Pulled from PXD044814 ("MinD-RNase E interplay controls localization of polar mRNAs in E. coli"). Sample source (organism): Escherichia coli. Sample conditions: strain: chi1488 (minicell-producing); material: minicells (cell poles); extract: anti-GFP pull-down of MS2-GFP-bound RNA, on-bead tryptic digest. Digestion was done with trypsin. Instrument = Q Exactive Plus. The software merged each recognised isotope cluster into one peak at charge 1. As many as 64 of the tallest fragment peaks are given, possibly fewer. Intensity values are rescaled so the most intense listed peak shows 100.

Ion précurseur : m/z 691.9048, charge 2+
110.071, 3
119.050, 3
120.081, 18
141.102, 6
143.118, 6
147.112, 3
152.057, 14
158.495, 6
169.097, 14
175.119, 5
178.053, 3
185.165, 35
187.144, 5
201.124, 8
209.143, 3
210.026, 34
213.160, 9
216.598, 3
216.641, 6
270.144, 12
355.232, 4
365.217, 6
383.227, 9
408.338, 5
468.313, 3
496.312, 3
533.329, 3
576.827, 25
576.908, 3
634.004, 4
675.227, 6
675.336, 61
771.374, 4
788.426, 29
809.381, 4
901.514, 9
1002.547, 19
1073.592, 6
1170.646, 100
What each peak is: {"175.119": "y1 +R", "675.336": "y6", "788.426": "y7 +L", "901.514": "y8 +I", "1002.547": "y9 +T", "1073.592": "y10 +A", "1170.646": "y11 +P", "213.160": "b2 +VI", "576.827": "y11-H2O++", "185.165": "a2", "141.102": "PA-CO internal", "169.097": "PA internal", "270.144": "PAT internal", "383.227": "IPAT internal", "496.312": "PATIL internal"}
Proposed sequence: VIPATILGIQSDR 99%
Modified residues: none
Calculated mass: 1381.7929 Da
Precursor error: +1.5 ppm
Backbone bonds with an ion: 7 of 12
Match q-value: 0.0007
Measured neutral mass: 1381.795 Da